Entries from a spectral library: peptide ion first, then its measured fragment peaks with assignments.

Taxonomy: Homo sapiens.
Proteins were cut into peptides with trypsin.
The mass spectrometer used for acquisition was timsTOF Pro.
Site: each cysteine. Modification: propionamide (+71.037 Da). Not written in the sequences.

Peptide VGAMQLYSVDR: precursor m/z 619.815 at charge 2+
[228.130, 7] <b3>
[236.130, 6]
[260.108, 9] <internal MQ>
[277.133, 12]
[314.672, 7]
[395.195, 7]
[398.204, 7]
[446.273, 12]
[453.240, 10]
[460.253, 7]
[476.249, 33] <y4>
[487.240, 31] <b5>
[497.744, 11] <y8-17^2>
[501.249, 15]
[521.783, 8]
[522.287, 10]
[541.290, 10]
[572.319, 6] <a6>
[586.083, 6]
[587.945, 6]
[600.313, 12] <b6>
[621.534, 18]
[639.310, 99] <y5>
[644.322, 6]
[685.260, 6]
[710.881, 12]
[712.307, 7]
[752.396, 91] <y6>
[767.869, 8]
[863.409, 6]
[863.429, 17] <y7-17>
[880.452, 100] <y7>
[905.468, 7]
[906.477, 9]
[934.410, 6]
[1011.494, 17] <y8>
[1012.495, 29]
[1082.524, 15] <y9>
[1139.527, 6]
[1139.552, 22] <y10>
Confidence: high, 99%

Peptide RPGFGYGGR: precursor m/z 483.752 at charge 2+
[266.162, 5]
[272.138, 8] <y3-17>
[405.699, 6] <y8^2>
[430.257, 6]
[435.201, 6] <y4-17>
[454.226, 16]
[462.739, 6]
[474.749, 11] <precursor-18^2>
[475.240, 100] <precursor-17^2>
[476.250, 6]
[494.243, 6]
[498.249, 6] <b5-17>
[509.247, 12] <y5>
[515.276, 13] <b5>
[564.292, 7]
[621.306, 5]
[633.316, 16]
[650.337, 14] <a6>
[656.316, 9] <y6>
[660.298, 8]
[661.311, 11] <b6-17>
[678.336, 11] <b6>
[702.357, 7]
[708.361, 6]
[713.339, 37] <y7>
[718.328, 8] <b7-17>
[735.362, 13] <b7>
[747.355, 9]
[764.372, 6]
[764.398, 8]
[775.360, 7] <b8-17>
[788.381, 8]
[792.377, 8] <b8>
[793.366, 8] <y8-17>
[794.372, 9]
[809.406, 7]
[810.390, 77] <y8>
[907.443, 19]
[991.445, 8]
[1104.534, 14]
Confidence: high, 99%